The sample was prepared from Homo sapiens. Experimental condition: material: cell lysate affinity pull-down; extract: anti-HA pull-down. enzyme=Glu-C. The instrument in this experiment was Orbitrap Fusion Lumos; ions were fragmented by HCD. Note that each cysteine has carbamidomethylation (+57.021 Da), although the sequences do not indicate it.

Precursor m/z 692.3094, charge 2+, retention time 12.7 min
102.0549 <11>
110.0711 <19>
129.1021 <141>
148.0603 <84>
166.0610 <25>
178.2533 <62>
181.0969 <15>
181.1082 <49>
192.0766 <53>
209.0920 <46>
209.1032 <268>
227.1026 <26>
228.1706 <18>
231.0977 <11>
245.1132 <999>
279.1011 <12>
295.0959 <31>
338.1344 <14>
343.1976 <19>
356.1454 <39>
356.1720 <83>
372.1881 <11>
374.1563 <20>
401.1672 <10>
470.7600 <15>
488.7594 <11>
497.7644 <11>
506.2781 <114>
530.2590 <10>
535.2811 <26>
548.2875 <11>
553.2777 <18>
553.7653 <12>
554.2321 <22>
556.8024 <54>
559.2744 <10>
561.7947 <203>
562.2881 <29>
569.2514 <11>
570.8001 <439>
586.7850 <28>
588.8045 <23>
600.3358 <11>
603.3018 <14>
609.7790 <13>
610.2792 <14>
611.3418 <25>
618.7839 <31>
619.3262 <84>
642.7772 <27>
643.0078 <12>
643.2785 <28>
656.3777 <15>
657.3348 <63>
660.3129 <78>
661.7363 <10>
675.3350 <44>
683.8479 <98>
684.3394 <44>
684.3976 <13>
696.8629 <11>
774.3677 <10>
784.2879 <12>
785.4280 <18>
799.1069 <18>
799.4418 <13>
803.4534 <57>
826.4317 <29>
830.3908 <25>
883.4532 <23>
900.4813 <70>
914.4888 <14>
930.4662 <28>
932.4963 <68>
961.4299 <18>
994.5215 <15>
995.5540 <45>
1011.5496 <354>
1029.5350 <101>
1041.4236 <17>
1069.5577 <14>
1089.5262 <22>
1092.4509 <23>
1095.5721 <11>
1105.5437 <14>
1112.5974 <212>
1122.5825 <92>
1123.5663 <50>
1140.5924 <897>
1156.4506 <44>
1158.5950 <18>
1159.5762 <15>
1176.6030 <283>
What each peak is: imm E 102.05 | y1 148.06 | b2 228.17 | y2-CH4SO 231.10 | y2 295.10 | b3 343.20 | y4 554.23 | b5 600.34 | b10-H2O++ 609.78 | b10-H2O++ 13C 610.28 | b10++ 618.78 | y10++ 642.78 | y10++ 13C 643.28 | p-CH4SO++ 660.31 | y6 784.29 | b7 830.39 | b8 961.43 | y8 1041.42 | b9 1089.53 | y9-CH4SO 1092.45 | y9 1156.45
Candidate sequences:
1. VKDEKDDMKM(+15.99)E	very likely, 90%
Modifications: oxidation on M10 | Formula: C55H94N14O23S2 | Theoretical neutral mass: 1382.6058 Da | Intensity explained: 9% | Cleavages seen: 8 of 10 | Protein match: Protein LLP homolog (LLPH, Q9BRT6) | Organism: Homo sapiens | Order not fixed by the main ion series: E4-K5